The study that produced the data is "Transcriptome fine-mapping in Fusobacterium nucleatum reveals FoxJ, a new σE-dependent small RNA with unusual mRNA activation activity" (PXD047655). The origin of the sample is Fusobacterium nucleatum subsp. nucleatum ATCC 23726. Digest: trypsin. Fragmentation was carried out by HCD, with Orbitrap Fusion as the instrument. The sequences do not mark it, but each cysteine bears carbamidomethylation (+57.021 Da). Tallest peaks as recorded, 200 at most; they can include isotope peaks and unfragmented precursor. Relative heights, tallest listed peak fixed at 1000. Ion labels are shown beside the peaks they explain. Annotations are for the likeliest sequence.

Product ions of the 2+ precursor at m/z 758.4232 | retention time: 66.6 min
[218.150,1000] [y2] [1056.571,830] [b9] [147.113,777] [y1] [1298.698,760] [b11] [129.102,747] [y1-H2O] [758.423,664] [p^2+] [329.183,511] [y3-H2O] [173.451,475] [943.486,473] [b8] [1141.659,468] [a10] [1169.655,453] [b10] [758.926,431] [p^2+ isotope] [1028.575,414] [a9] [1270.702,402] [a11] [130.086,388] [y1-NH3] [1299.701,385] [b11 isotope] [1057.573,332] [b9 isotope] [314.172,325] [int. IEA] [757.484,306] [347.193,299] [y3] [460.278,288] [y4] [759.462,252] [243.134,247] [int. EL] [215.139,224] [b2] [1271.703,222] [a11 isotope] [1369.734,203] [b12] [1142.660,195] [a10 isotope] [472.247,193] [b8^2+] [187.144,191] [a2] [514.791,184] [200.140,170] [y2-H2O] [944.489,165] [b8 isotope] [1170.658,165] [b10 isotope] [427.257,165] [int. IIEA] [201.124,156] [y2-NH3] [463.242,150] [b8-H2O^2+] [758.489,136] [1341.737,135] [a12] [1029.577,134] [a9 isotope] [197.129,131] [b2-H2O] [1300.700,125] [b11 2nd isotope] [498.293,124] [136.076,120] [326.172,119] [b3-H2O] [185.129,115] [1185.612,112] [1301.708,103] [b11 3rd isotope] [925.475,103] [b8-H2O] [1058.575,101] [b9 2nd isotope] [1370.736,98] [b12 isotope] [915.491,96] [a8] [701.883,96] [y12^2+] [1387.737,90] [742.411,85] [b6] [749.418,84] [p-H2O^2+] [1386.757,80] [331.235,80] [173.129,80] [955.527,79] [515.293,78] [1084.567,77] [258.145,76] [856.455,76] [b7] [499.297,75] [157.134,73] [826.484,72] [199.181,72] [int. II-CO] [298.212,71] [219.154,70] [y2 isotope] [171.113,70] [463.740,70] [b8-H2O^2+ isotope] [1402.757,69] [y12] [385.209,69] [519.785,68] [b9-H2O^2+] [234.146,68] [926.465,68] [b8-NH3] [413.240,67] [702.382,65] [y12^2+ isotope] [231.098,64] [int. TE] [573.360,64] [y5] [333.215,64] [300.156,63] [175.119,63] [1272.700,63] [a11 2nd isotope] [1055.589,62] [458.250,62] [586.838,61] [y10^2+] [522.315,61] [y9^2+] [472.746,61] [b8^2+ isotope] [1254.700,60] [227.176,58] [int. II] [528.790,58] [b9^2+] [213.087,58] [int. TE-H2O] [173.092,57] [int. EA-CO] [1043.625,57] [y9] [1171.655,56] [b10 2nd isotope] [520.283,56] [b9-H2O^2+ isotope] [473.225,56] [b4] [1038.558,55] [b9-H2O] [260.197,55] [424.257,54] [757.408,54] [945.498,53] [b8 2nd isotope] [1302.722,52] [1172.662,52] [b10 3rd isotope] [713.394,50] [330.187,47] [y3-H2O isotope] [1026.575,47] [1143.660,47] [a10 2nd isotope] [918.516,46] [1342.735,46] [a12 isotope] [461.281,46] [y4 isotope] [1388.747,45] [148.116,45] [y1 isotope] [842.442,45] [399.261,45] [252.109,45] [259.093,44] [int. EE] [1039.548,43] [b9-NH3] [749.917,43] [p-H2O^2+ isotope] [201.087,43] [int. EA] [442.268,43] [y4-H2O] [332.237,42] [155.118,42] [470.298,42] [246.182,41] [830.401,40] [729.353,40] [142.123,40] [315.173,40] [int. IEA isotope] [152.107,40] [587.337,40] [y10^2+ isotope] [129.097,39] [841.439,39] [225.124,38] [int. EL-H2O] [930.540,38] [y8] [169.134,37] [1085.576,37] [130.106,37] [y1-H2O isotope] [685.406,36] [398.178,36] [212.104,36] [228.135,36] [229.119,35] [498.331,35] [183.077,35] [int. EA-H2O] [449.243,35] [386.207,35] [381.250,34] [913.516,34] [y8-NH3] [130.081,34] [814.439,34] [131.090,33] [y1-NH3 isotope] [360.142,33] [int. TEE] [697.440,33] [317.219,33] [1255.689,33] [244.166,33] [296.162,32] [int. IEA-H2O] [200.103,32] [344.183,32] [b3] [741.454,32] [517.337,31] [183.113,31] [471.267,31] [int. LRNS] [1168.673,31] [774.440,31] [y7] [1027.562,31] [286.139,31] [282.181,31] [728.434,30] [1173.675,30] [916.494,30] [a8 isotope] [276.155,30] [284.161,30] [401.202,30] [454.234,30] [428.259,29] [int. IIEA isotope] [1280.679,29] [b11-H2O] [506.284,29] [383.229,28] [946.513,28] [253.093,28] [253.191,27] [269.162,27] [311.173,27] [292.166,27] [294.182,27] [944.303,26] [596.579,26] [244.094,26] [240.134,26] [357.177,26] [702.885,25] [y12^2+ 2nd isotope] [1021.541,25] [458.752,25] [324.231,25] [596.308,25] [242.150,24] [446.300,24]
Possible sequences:
1. LTEELRNSIIEAK (99%)
Error: +0.9 ppm
Intensity explained: 74%
Organism: Fusobacterium nucleatum
Observed mass: 1514.832 Da